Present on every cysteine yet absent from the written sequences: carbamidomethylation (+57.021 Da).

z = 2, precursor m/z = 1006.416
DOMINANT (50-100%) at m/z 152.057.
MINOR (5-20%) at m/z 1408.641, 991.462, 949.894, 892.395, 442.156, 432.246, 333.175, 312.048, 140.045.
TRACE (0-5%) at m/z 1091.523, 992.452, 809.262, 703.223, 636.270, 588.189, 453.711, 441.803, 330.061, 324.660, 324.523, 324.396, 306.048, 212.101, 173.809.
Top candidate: NPDDYDSDVVTDEDVGEK, fairly confident
Elemental formula: C82H122N20O39; Calculated monoisotopic mass: 2010.8178 Da; Intensity explained: 25%; Cleavages seen: 6 of 17; From protein: Mediator of RNA polymerase II transcription subunit 13 (let-19, Q93442); Species: Caenorhabditis elegans; Neutral mass: 2010.817 Da
Explained peaks:
ion	m/z
y8	892.395
y9	991.462
y3	333.175
b4	442.156
y4	432.246
b5-NH3	588.189
b6-NH3	703.223
b2	212.101

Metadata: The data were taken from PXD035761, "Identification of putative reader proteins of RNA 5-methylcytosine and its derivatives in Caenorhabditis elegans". This one is from Caenorhabditis elegans. Conditions of this sample: material: whole worm lysate, RNA bait pulldown; time: gravid adult; medium: NGM plates with E. coli HB101. Proteolytic enzyme: trypsin. Instrument | Q Exactive. Charge deconvolution was applied to those fragments whose charge was readable.